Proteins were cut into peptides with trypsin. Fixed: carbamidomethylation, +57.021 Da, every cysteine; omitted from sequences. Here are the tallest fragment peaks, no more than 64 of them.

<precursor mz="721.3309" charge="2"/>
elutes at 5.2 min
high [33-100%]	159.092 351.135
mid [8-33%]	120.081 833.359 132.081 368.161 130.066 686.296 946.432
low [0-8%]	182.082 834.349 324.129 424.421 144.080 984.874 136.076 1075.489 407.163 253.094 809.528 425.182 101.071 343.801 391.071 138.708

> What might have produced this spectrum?
- DHATFNFLQWY	secure, 99%

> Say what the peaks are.
ion	m/z
Imm-Q	101.071
Imm-F	120.081
Imm-Y	136.076
Imm-W	159.092
y1	182.082
b2	253.094
b3	324.129
y2	368.161
b4-18	407.163
b4	425.182
b6	686.296
b7	833.359
b8	946.432

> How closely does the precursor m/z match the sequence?
Error in ppm: +0.7 (calculated m/z 721.3304).

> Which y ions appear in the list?
y1 and y2.